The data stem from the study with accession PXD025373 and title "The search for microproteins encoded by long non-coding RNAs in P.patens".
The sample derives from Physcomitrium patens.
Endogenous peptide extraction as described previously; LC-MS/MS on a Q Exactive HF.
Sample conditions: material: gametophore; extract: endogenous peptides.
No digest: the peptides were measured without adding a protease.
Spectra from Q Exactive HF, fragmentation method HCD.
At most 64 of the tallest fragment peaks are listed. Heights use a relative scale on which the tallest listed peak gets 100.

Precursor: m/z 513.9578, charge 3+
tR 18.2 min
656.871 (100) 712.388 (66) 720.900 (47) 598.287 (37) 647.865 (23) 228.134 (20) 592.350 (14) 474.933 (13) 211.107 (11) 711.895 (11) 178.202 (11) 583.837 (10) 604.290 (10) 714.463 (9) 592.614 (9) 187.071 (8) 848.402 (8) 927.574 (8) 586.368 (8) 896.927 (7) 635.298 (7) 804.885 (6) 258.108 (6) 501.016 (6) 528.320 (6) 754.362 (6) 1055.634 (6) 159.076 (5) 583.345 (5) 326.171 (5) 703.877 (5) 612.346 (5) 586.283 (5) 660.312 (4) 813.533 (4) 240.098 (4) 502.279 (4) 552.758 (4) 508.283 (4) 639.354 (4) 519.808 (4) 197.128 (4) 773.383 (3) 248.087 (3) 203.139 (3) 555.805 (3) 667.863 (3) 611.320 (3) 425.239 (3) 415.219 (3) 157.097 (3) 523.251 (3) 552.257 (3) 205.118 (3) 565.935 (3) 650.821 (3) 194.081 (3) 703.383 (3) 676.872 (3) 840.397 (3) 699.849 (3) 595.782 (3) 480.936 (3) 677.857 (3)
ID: VQEQQNVKRVQLA [high]
Modifications: none
Formula: C65H114N22O21
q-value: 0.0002
Observed mass: 1538.852 Da
Residues whose order the peaks leave open: V10-Q11, L12-A13
Peak annotations:
656.871: y_11^2+
712.388: y_12-17^2+
720.900: y_12^2+
647.865: y_11-18^2+
228.134: b_2
592.350: y_10^2+
211.107: b_2-17
711.895: y_12-18^2+
583.837: y_10-17^2+
714.463: y_6
927.574: y_8
586.368: y_5
258.108: int QE
528.320: y_9^2+
1055.634: y_9
813.533: y_7
240.098: int QE-18
508.283: precursor-17^3+
519.808: y_9-17^2+
203.139: y_2
555.805: b_9^2+
480.936: y_12^3+